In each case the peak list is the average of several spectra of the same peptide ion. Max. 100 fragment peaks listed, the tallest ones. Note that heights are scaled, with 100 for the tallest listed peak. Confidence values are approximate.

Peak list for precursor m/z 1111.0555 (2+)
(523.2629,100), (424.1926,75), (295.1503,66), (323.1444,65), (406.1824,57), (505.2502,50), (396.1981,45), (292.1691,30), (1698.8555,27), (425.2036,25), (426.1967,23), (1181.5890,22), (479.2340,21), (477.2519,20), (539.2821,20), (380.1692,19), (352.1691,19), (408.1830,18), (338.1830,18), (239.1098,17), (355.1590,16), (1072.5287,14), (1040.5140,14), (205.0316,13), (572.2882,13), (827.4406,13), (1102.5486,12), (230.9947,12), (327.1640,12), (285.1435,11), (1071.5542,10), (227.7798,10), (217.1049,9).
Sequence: GAGHTVPEYKPQEALAFYSR 0.90
PTMs: none | Formula: C101H149N27O30 | Monoisotopic mass: 2220.0964 Da | Matched intensity: 81% | Order not fixed by the main ion series: G1-H4, P7-K10, P11-E13, A14-A16, F17-R20
Fragment ions:
internal HT	239.1098
internal YK	292.1691
a4	295.1503
b4	323.1444
internal HTV	338.1830
internal PQE	355.1590
a5	396.1981
b5-H2O	406.1824
y3-NH3	408.1830
b5	424.1926
b5 M+1	425.2036
internal PQEA	426.1967
b6-H2O	505.2502
b6	523.2629
internal PQEAL	539.2821
y4	572.2882
y7	827.4406
b10	1040.5140
p-NH3^2	1102.5486
y10	1181.5890
y14	1698.8555

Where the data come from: The sample was taken from Zea mays. How were the ions fragmented? By CID.